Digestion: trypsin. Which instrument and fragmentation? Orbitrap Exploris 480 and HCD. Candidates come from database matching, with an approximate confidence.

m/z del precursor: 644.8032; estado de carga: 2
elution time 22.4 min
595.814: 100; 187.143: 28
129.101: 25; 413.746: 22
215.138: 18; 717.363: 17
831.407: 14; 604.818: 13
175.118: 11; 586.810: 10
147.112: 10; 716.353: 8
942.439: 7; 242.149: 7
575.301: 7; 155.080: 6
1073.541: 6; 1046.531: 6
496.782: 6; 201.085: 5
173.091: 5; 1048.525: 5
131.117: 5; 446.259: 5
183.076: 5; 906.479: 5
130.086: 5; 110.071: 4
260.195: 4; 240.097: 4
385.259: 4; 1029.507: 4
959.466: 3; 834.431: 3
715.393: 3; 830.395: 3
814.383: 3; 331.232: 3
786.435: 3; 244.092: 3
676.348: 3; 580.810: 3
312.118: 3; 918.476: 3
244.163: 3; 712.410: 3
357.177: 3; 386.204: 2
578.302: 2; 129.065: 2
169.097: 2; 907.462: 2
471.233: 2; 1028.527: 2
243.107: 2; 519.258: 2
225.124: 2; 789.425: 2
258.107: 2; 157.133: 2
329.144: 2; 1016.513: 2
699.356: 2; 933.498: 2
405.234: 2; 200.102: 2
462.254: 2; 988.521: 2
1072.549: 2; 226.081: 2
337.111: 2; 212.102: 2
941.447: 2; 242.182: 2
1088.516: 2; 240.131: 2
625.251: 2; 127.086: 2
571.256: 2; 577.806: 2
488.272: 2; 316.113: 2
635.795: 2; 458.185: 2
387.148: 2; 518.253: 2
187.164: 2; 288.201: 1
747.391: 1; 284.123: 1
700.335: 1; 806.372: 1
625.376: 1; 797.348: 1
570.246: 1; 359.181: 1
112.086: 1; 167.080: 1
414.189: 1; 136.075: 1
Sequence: EAEQNAAEDALK
Chance of being right: 0.99
Close rivals: none close
Mods: none; Chemical formula: C52H85N15O23; Theoretical neutral mass: 1287.5943 Da; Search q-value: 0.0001; Measured neutral mass: 1287.592 Da
Interpreted peaks: 129.101 is y1-H2O+, 130.086 is y1-NH3+, 147.112 is y1+, 173.091 is a2+, 183.076 is b2-H2O+, 201.085 is b2+, 242.182 is y2-H2O+, 260.195 is y2+, 312.118 is b3-H2O+, 331.232 is y3+, 446.259 is y4+, 458.185 is b4+, 471.233 is y9-H2O++, 575.301 is y5+, 625.251 is b6-H2O+, 635.795 is prec-H2O++, 699.356 is y7-H2O+, 814.383 is y8-NH3+, 831.407 is y8+, 942.439 is y9-NH3+, 959.466 is y9+, 1088.516 is y10+
Apparently also in the isolation window: LQDVSGQLNSTK (2+, m/z 645.33): 242.149 is b2+, 357.177 is b3+, 747.391 is y7+, 834.431 is y8+, 933.498 is y9+, 1048.525 is y10+